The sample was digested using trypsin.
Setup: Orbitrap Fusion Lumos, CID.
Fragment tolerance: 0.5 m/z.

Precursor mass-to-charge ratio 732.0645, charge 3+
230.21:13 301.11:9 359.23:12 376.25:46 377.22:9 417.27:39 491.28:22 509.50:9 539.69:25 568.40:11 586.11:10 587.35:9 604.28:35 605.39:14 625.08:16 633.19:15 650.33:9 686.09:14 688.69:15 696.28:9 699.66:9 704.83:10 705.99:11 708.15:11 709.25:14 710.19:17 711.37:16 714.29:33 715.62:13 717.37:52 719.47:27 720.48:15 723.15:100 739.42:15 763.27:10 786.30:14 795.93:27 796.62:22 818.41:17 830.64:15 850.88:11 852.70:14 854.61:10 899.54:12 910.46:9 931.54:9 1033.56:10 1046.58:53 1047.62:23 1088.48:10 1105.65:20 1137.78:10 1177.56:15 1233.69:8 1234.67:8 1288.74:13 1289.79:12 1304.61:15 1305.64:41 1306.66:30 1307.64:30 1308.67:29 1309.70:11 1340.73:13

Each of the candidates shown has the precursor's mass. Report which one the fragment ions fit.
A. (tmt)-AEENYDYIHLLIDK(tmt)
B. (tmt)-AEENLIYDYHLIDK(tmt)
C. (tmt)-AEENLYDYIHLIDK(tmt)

Option B: (tmt)-AEENLIYDYHLIDK(tmt). Tally of matched b and y ions: 12 for A, 18 for B and 15 for C.

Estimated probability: 99%
Peak identities: y1 = 376.25, y2 = 491.28, y3 = 604.28, y4 = 717.37, y5 = 854.61, y6(2+) = 509.50, y9(2+) = 704.83, y11(2+) = 818.41, b1 = 301.11, b5 = 786.30, b6 = 899.54, b8 = 1177.56, b9 = 1340.73, b10(2+) = 739.42, b11(2+) = 795.93, b12(2+) = 852.70, b13(2+) = 910.46, y1-NH3 or y4(2+) = 359.23, y1+i = 377.22, y3+i = 605.39